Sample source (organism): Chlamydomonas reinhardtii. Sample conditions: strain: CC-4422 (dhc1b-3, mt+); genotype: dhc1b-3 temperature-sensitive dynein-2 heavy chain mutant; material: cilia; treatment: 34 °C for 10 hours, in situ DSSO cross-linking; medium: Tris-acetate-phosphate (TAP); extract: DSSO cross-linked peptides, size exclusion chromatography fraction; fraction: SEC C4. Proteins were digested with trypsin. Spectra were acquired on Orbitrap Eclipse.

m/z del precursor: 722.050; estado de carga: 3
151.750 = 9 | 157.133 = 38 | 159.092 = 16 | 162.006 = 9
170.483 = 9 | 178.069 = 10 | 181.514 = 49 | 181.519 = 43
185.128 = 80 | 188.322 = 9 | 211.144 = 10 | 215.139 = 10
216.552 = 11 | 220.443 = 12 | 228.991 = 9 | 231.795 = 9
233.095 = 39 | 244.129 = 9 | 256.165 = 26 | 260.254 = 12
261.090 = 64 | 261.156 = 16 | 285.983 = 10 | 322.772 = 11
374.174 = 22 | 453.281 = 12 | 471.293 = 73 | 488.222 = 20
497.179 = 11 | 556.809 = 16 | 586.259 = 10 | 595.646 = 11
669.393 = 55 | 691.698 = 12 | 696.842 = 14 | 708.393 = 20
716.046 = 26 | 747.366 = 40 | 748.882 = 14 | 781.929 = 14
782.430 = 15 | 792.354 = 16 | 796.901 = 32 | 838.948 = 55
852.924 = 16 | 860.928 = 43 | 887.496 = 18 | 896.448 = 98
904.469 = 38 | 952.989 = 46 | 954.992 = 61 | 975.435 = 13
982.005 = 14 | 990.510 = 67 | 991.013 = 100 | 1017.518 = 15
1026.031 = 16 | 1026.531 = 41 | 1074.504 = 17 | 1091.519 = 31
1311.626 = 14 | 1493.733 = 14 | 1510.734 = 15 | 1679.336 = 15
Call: LAATMNFRFPQFAPTPLNK
Conf.: 0.99
Not ruled out: none close
Modifications: none
Formula: C101H154N26O25S
Calculated monoisotopic mass: 2163.1299 Da
Share of listed intensity explained: 51%
Bond coverage: 13 of 18
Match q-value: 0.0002
Protein: non-specific serine/threonine protein kinase (CHLRE_16g661100v5, A0A2K3CTL5)
Protein positions: 229-247
Protein's organism: Chlamydomonas reinhardtii
Observed mass: 2163.128 Da
Annotation: 157.13 a2+ | 185.13 b2+ | 211.14 int. PL | 233.10 int. TM | 244.13 y2-NH3+ | 256.17 b3+ | 261.16 y2+ | 453.28 y4-H2O+ | 471.29 y4+ | 556.81 y10++ | 669.39 y6+ | 708.39 y12++ | 716.05 p-H2O+++ | 781.93 y13++ | 782.43 y13++ isotope | 796.90 b14++ | 838.95 y14++ | 887.50 y8+ | 904.47 y15++ | 954.99 y16++ | 982.01 y17-NH3++ | 990.51 y17++ | 991.01 y17++ isotope | 1017.52 y18-NH3++ | 1026.03 y18++